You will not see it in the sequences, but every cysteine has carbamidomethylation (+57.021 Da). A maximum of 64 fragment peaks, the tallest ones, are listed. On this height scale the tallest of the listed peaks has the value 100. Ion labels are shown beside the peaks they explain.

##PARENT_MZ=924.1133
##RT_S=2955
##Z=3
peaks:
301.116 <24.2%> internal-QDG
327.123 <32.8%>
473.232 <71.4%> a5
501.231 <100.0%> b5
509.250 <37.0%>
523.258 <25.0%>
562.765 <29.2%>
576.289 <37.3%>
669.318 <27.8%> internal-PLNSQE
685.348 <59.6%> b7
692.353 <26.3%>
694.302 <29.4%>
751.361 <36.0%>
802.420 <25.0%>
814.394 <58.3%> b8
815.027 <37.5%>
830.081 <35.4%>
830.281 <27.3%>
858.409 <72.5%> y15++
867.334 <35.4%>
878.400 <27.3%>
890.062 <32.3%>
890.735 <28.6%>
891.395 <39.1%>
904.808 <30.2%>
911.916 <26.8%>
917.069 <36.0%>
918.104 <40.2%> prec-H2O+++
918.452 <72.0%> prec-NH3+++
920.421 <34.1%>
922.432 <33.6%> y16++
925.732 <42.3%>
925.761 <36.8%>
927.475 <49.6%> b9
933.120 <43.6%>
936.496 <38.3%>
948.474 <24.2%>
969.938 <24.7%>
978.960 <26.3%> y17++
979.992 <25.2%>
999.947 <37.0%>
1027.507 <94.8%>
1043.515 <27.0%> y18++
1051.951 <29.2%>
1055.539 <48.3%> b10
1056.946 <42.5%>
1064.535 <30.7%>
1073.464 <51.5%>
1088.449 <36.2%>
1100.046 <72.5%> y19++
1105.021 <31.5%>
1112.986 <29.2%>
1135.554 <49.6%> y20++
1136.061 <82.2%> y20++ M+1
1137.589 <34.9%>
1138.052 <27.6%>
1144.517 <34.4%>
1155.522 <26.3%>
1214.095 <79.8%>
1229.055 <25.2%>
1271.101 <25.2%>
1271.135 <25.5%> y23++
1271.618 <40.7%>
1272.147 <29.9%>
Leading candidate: TQDGVALEIQPLNSQEGIDNEEKDK (probable)
Modified residues: none; Molecular formula: C115H188N32O47; Mass error: -4.5 ppm; Explained intensity: 37%; Bond coverage: 7 of 24; Protein's organism: Homo sapiens

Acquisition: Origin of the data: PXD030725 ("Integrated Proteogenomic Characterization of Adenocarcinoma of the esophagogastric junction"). organism=Homo sapiens. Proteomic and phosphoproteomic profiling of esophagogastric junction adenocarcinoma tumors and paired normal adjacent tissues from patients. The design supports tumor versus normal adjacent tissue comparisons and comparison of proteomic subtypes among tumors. The sample: material: esophagogastric junction tissue. Digested with trypsin. What were the spectra measured on? autoflex.